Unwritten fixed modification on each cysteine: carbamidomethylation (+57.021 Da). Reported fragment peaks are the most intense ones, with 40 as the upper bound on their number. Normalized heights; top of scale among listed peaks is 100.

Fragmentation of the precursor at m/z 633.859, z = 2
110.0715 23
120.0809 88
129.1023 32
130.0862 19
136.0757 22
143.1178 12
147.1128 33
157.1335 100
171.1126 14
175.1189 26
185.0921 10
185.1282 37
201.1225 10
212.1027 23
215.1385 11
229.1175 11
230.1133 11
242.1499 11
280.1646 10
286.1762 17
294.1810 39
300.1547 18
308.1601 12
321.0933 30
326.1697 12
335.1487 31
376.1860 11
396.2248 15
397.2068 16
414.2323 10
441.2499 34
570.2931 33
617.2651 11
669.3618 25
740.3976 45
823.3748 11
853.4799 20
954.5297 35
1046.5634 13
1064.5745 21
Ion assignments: 147.1128 y1 +K, 294.1810 y2 +F, 441.2499 y3 +F, 570.2931 y4 +E, 669.3618 y5 +V, 740.3976 y6 +A, 853.4799 y7 +L, 954.5297 y8 +T, 185.1282 b2 +AL, 414.2323 b4 +QT, 129.1023 y1-H2O, 130.0862 y1-NH3, 1064.5745 y9-H2O, 396.2248 b4-H2O, 397.2068 b4-NH3, 157.1335 a2, 143.1178 int(AV-CO), 171.1126 int(AV), 201.1225 int(VE-CO), 212.1027 int(QT-H2O), 215.1385 int(TL), 229.1175 int(VE), 230.1133 int(QT), 242.1499 int(LQ), 286.1762 int(TLA), 300.1547 int(AVE), 376.1860 int(VEF), 120.0809 imm(F)
Sequence: ALQTLAVEFFK [99%]
Molecular formula: C61H95N13O16
Intensity explained: 78%
Backbone bonds with an ion: 9 of 10
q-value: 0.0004
Residues whose order the peaks leave open: A1-L2

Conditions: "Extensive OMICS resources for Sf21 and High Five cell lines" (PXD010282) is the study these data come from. Species in the dataset: Spodoptera frugiperda and Trichoplusia ni. The sample: strain: Sf21; material: cells; extract: tryptic peptides, high pH reversed-phase prefractionated; method: MaxQuant Andromeda peak list, HCD FTMS. Digestion: trypsin. Fragment m/z values are singly charged equivalents where a charge could be assigned, and as recorded otherwise.